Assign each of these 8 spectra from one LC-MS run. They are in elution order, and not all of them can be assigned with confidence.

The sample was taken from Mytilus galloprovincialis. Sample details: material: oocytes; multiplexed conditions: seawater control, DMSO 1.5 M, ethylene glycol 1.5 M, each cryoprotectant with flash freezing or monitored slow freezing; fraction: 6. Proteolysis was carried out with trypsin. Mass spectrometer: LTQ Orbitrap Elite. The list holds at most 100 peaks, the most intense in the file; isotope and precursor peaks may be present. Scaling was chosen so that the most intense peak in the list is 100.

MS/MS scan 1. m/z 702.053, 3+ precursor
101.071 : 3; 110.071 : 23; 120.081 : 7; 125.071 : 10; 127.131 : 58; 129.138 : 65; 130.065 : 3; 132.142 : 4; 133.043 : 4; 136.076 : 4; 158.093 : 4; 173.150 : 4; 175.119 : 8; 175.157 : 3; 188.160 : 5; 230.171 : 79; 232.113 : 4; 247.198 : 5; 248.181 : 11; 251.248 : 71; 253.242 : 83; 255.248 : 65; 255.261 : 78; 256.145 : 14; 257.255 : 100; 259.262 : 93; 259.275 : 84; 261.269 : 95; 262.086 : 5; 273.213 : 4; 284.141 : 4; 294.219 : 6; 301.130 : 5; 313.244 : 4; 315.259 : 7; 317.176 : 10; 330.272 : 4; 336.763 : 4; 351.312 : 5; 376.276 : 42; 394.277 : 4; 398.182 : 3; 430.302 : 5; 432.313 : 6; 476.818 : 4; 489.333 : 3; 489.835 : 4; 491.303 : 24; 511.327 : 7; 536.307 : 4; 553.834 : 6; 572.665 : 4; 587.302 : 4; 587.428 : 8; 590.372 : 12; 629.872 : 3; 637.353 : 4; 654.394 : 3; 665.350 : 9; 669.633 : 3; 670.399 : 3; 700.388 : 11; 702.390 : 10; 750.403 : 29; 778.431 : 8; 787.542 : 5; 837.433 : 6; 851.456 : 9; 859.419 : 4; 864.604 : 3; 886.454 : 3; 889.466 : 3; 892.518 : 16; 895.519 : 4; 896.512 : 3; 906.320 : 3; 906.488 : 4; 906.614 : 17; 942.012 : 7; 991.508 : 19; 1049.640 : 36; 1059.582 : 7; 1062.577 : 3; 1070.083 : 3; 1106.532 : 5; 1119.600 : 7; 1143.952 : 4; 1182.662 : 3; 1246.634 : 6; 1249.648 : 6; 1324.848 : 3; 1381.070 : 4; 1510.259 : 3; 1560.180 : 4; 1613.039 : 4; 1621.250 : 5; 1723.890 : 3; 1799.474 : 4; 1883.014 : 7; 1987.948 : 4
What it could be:
1. (tmt)-K(tmt)LSFN(deam)GM(ox)TC(cam)VDK(tmt): 0.55
2. other: 0.45
Interpreted peaks: 376.276 is y1, 491.303 is y2, 590.372 is y3, 750.403 is y4, 851.456 is y5, 587.428 is b1, 294.219 is b1++, 787.542 is b3, 394.277 is b3++, 1049.640 is b5, 553.834 is b6++, 991.508 is y7-CH4SO, 1106.532 is y8-CH4SO, 120.081 is Imm-F, 133.043 is Imm-C(cam), 230.171 is tag ion, 127.131 is reporter ion, 129.138 is reporter ion

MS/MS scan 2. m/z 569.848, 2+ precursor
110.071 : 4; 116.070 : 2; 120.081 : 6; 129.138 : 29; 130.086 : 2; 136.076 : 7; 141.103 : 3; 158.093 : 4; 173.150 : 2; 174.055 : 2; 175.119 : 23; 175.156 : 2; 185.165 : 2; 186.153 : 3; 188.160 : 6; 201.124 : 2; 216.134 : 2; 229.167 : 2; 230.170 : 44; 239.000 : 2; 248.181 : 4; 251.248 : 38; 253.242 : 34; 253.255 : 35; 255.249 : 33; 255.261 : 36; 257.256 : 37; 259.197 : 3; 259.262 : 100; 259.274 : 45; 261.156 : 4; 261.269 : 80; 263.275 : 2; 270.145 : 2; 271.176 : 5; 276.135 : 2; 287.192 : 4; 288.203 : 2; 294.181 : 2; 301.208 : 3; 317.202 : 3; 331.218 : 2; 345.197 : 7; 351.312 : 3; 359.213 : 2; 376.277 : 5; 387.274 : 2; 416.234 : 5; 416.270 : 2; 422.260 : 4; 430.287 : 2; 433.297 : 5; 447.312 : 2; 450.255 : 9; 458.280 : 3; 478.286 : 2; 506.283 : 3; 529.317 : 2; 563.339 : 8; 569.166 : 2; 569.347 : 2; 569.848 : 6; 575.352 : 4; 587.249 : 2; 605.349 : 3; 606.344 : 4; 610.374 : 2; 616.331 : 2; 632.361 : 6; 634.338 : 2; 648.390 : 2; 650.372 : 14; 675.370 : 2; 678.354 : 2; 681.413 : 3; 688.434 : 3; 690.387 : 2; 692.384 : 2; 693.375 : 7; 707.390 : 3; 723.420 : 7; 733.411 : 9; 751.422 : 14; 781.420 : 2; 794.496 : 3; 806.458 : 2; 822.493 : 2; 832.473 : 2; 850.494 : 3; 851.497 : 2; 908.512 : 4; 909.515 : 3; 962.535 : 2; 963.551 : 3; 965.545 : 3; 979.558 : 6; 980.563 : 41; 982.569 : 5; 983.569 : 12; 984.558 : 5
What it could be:
1. (tmt)-GYLSTVIR with an M+1 precursor: 0.90
Modifications: a TMT 6/10/11-plex tag on the N-terminus
Elemental formula: C49[13C]4H89N12[15N]O14
Matched intensity: 24%
Interpreted peaks: 175.119 is y1, 288.203 is y2, 387.274 is y3, 575.352 is y5, 688.434 is y6, 287.192 is b1, 450.255 is b2, 563.339 is b3, 650.372 is b4, 751.422 is b5, 850.494 is b6, 158.093 is y1-NH3, 271.176 is y2-NH3, 632.361 is b4-H2O, 733.411 is b5-H2O, 832.473 is b6-H2O, 259.197 is a1, 422.260 is a2, 723.420 is a5, 822.493 is a6, 569.347 is p++, 136.076 is Imm-Y, 230.170 is tag ion, 129.138 is reporter ion, 569.848 is p++ M+1, 851.497 is b6 M+1

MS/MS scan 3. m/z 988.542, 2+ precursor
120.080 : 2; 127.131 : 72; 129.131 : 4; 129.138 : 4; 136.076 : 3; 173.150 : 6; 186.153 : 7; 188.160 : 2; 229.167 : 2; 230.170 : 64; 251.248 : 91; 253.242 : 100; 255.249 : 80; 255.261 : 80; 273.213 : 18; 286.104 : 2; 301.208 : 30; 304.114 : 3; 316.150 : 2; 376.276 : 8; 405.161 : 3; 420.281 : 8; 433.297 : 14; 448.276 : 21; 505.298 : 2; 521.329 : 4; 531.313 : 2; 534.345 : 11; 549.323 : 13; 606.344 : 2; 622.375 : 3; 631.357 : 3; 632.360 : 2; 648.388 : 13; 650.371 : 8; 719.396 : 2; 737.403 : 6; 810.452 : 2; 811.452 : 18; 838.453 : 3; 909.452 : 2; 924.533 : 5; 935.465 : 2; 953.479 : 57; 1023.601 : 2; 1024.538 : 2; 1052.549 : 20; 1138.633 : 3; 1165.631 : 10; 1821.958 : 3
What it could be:
1. (tmt)-AFTTSTDVLYNTGK(tmt): 0.75
2. other: 0.25
Interpreted peaks: 376.276 is y1, 433.297 is y2, 534.345 is y3, 648.388 is y4, 811.452 is y5, 924.533 is y6, 1023.601 is y7, 1138.633 is y8, 301.208 is b1, 448.276 is b2, 549.323 is b3, 650.371 is b4, 737.403 is b5, 838.453 is b6, 953.479 is b7, 1052.549 is b8, 1165.631 is b9, 631.357 is y4-NH3, 531.313 is b3-H2O, 719.396 is b5-H2O, 935.465 is b7-H2O, 273.213 is a1, 420.281 is a2, 521.329 is a3, 622.375 is a4, 810.452 is a6, 286.104 is internal STD-H2O, 304.114 is internal STD, 316.150 is internal TDV, 405.161 is internal TSTD, 120.080 is Imm-F, 136.076 is Imm-Y, 230.170 is tag ion, 127.131 is reporter ion, 129.131 is reporter ion, 129.138 is reporter ion, 632.360 is y4-NH3 M+1

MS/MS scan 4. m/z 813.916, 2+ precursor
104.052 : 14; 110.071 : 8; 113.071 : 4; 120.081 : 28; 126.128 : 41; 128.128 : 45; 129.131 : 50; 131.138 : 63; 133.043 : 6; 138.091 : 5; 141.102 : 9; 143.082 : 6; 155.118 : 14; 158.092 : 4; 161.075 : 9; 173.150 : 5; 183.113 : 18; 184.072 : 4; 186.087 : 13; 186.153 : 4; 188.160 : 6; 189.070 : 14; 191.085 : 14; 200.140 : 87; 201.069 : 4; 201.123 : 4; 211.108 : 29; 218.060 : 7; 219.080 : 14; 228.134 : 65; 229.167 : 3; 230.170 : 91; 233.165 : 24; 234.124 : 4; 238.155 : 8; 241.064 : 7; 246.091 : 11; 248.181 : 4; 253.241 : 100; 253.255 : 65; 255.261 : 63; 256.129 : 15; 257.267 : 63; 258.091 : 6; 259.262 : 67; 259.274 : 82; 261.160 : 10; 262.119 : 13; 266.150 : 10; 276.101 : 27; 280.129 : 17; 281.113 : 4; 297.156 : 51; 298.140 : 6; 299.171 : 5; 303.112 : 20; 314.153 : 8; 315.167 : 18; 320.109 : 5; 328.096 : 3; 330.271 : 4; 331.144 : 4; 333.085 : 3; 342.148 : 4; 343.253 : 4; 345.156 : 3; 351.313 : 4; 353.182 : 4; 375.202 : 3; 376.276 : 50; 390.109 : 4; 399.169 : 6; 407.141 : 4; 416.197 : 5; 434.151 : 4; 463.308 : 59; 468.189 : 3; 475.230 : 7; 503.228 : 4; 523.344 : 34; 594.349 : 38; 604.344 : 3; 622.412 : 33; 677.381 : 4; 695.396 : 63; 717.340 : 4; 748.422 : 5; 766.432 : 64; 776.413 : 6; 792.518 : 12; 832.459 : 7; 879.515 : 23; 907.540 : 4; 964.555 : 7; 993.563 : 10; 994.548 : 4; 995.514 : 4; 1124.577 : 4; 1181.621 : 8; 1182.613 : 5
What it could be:
1. NLSMGMNLATMSK(tmt): 0.99
Modifications: a TMT 6/10/11-plex tag on K13
Elemental formula: C64[13C]4H120N17[15N]O21S3
Matched intensity: 50%
Interpreted peaks: 376.276 is y1, 463.308 is y2, 594.349 is y3, 695.396 is y4, 766.432 is y5, 879.515 is y6, 993.563 is y7, 1181.621 is y9, 228.134 is b2, 315.167 is b3, 503.228 is b5, 677.381 is y4-H2O, 748.422 is y5-H2O, 211.108 is b2-NH3, 297.156 is b3-H2O, 298.140 is b3-NH3, 200.140 is a2, 475.230 is a5, 258.091 is internal SMG-H2O, 276.101 is internal SMG, 299.171 is internal NLA, 303.112 is internal GMN, 320.109 is internal MGM, 407.141 is internal SMGM, 416.197 is internal GMNL, 434.151 is internal MGMN, 104.052 is Imm-M, 230.170 is tag ion, 126.128 is reporter ion, 128.128 is reporter ion, 129.131 is reporter ion, 131.138 is reporter ion

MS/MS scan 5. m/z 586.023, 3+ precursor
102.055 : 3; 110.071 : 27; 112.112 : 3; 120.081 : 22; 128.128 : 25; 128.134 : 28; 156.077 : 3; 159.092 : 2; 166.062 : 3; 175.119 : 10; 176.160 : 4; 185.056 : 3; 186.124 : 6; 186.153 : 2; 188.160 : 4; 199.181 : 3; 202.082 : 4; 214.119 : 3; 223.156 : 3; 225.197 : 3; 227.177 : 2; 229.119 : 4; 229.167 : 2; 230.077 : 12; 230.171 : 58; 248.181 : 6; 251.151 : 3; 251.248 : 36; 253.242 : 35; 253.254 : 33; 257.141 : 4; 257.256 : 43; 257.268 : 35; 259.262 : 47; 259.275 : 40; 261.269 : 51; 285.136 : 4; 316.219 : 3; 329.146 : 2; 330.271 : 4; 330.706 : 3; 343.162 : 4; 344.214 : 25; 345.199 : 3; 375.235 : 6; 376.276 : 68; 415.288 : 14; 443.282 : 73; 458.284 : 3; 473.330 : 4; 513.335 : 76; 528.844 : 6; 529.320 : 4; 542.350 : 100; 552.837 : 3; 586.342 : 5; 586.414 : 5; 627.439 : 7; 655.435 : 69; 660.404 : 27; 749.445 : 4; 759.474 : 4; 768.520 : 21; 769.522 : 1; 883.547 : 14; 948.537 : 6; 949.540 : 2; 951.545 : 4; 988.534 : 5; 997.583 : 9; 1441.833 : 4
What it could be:
1. (tmt)-NVVILN(deam)NVFHK(tmt): 0.98
Modifications: a TMT 6/10/11-plex tag on the N-terminus, deamidation on N6 and a TMT 6/10/11-plex tag on K11
Elemental formula: C76[13C]8H136N18[15N]2O20
Matched intensity: 62%
Interpreted peaks: 376.276 is y1, 513.335 is y2, 660.404 is y3, 330.706 is y3++, 759.474 is y4, 988.534 is y6, 344.214 is b1, 443.282 is b2, 542.350 is b3, 655.435 is b4, 768.520 is b5, 883.547 is b6, 997.583 is b7, 316.219 is a1, 415.288 is a2, 627.439 is a4, 186.124 is internal NV-CO, 199.181 is internal IL-CO, 202.082 is internal N(deam)N-CO, 214.119 is internal NV, 227.177 is internal IL, 229.119 is internal LN(deam), 230.077 is internal N(deam)N, 257.141 is internal FH-CO, 285.136 is internal FH, 329.146 is internal N(deam)NV, 343.162 is internal LN(deam)N, 110.071 is Imm-H, 120.081 is Imm-F, 230.171 is tag ion, 128.128 is reporter ion, 128.134 is reporter ion, 769.522 is b5 M+1

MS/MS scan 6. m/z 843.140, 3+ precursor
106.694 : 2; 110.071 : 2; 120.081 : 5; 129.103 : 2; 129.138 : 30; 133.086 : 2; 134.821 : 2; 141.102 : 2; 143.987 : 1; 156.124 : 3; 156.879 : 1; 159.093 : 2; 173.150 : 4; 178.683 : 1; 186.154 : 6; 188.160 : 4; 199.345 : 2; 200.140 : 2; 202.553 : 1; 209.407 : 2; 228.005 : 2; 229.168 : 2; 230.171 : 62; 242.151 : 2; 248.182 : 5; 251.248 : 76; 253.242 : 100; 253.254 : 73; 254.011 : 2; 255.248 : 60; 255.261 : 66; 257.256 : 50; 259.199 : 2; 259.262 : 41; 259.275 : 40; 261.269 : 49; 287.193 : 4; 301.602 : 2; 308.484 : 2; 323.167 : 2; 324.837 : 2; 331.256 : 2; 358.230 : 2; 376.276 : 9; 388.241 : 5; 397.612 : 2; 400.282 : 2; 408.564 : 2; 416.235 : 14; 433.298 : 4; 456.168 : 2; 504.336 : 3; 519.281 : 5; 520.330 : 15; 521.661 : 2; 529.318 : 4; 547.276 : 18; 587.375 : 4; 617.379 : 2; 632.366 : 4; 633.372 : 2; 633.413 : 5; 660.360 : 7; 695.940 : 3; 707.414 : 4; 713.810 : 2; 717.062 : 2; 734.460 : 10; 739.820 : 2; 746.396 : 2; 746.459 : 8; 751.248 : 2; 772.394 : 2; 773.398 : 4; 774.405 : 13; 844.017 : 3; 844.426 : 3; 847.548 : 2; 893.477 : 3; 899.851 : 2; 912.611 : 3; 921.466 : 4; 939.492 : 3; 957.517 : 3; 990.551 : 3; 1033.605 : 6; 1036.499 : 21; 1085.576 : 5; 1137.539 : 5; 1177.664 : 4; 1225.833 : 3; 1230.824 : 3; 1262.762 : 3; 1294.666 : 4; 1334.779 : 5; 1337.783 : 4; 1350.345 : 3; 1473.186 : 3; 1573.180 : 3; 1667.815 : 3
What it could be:
1. (tmt)-GEMLNFN(deam)TK(tmt)GEITISGK(tmt): 0.90
Modifications: a TMT 6/10/11-plex tag on the N-terminus, deamidation on N7, a TMT 6/10/11-plex tag on K9 and a TMT 6/10/11-plex tag on K17
Elemental formula: C103[13C]12H190N23[15N]3O34S
Matched intensity: 27%
Interpreted peaks: 376.276 is y1, 433.298 is y2, 520.330 is y3, 633.413 is y4, 734.460 is y5, 847.548 is y6, 1033.605 is y8, 695.940 is y9++, 746.459 is y10++, 287.193 is b1, 416.235 is b2, 547.276 is b3, 660.360 is b4, 774.405 is b5, 921.466 is b6, 1036.499 is b7, 1137.539 is b8, 939.492 is b13-NH3++, 259.199 is a1, 388.241 is a2, 519.281 is a3, 632.366 is a4, 893.477 is a6, 120.081 is Imm-F, 230.171 is tag ion, 129.138 is reporter ion, 633.372 is a4 M+1

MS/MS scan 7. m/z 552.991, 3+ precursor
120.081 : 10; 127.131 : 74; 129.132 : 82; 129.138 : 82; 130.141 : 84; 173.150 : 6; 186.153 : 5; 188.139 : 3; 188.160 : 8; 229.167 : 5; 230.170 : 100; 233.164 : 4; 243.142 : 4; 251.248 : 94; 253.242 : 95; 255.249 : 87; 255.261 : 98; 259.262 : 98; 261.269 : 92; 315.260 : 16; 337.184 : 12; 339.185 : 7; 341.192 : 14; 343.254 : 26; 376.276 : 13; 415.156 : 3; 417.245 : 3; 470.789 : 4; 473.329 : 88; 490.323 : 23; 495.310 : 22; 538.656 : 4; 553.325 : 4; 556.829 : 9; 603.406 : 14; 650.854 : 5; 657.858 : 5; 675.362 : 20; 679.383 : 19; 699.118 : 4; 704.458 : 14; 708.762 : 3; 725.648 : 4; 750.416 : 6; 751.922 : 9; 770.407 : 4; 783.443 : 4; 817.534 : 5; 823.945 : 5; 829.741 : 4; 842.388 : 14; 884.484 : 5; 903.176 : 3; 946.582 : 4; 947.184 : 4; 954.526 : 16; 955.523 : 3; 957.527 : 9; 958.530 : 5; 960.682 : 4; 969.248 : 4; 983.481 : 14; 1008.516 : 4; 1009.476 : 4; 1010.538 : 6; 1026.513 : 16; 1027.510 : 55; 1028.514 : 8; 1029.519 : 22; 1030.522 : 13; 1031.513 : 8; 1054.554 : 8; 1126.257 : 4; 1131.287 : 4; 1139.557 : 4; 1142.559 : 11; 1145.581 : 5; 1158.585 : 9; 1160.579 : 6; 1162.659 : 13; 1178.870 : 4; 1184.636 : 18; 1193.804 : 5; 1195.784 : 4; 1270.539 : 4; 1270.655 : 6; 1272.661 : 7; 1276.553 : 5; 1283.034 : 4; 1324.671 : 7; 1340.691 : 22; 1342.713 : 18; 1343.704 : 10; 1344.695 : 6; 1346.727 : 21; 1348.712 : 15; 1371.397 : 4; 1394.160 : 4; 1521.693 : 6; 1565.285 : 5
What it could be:
1. (tmt)-LFLTLETDPK(tmt) with a sodium ion in place of a proton (+21.982 Da) (unlocalised): 0.90
Interpreted peaks: 376.276 is y1, 473.329 is y2, 1054.554 is y7, 657.858 is y9++, 343.254 is b1, 490.323 is b2, 603.406 is b3, 704.458 is b4, 817.534 is b5, 946.582 is b6, 1184.636 is b8, 315.260 is a1, 120.081 is Imm-F, 230.170 is tag ion, 127.131 is reporter ion, 129.132 is reporter ion, 129.138 is reporter ion, 130.141 is reporter ion

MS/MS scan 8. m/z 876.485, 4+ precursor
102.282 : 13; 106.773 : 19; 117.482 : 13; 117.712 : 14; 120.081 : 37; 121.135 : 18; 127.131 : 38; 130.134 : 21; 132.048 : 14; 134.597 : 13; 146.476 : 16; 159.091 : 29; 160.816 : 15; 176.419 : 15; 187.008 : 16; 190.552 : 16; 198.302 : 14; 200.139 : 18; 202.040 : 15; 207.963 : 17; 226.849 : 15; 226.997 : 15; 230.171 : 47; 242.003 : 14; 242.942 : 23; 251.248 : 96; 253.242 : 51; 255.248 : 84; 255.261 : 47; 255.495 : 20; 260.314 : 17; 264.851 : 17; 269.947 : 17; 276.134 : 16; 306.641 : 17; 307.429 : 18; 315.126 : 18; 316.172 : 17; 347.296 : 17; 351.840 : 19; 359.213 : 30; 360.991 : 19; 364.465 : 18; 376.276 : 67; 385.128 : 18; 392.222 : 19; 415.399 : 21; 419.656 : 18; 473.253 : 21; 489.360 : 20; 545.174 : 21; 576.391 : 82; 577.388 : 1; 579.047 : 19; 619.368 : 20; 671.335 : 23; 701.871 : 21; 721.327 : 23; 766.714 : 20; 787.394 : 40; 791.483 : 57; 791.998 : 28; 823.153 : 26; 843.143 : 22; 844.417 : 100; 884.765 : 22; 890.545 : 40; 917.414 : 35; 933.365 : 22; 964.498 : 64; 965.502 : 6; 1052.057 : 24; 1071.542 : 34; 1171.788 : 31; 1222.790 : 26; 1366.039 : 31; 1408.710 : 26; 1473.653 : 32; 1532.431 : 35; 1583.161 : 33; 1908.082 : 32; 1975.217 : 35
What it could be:
1. (tmt)-ENWQGINLPENEN(deam)K(tmt)VFQLVSQSLK(tmt): 0.40
2. (tmt)-ENWQGINLPEN(deam)ENK(tmt)VFQLVSQSLK(tmt): 0.40
3. (tmt)-ENWQGINLPENENK(tmt)VFQ(deam)LVSQSLK(tmt): 0.10
4. other: 0.10
Interpreted peaks, assuming the first: 376.276 is y1, 489.360 is y2, 576.391 is y3, 791.483 is y5, 890.545 is y6, 359.213 is b1, 473.253 is b2, 787.394 is b4, 844.417 is b5, 1071.542 is b7, 120.081 is Imm-F, 159.091 is Imm-W, 230.171 is tag ion, 127.131 is reporter ion, 130.134 is reporter ion